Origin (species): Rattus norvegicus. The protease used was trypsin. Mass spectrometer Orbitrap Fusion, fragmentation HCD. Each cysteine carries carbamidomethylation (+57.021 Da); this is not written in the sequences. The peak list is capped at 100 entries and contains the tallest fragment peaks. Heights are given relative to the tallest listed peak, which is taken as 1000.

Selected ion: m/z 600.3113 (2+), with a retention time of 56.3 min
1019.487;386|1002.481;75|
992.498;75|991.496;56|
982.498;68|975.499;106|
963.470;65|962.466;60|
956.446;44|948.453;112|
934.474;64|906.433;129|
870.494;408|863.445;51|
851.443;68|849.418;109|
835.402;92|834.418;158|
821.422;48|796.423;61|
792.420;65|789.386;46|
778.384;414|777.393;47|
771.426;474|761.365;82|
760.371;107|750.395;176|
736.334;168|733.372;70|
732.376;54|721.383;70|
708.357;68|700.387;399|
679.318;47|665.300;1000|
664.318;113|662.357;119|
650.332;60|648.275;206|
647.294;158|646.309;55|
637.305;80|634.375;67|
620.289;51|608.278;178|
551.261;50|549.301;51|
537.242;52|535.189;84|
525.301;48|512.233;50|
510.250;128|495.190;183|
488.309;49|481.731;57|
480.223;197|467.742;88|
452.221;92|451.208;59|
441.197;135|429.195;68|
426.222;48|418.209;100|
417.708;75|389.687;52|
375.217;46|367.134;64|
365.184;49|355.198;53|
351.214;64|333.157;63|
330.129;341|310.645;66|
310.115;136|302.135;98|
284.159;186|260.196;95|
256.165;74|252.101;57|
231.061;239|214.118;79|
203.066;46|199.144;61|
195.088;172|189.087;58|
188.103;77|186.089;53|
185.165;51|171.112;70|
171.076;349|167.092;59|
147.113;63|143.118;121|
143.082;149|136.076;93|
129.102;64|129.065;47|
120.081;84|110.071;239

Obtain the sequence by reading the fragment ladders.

The neutral mass of the precursor (m/z 600.3113, 2+) is 1198.608 Da.

y series (read from the C-terminus; start 19.018, water plus a proton):
y1 147.113: +128.095 = K
y2 260.196: +113.083 = L/I
y4 488.309: +228.113 = possibly D + L/I, or E + V, or M + P (order not shown)
y6 700.387: +212.078 = possibly D + P (order not shown)
y7 771.426: +71.039 = A
y8 870.494: +99.068 = V
From the final y ion to the whole peptide (MH+): 329.12 = a gap of unknown composition

The b series is read from the N-terminus and starts from a proton (1.007):
b2 231.061: +230.054 = maybe D + D
b3 330.129: +99.068 = V
b4 429.195: +99.066 = V

Together the steps give {230.054}VVA{212.078}{228.113}LK, with each open stretch written as its mass. L = Leu or Ile.

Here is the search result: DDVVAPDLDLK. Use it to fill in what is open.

DD weighs 230.054, for the gap of 230.054.
PD weighs 212.080, for the gap of 212.078.
LD weighs 228.111, for the gap of 228.113.
Whole peptide: calculated 1198.608 Da, measured 1198.608.

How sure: 99%
Fragment matches: 129.102 -> y1-H2O, 147.113 -> y1, 203.066 -> a2, 231.061 -> b2, 260.196 -> y2, 302.135 -> a3, 330.129 -> b3, 429.195 -> b4, 488.309 -> y4, 700.387 -> y6, 771.426 -> y7, 870.494 -> y8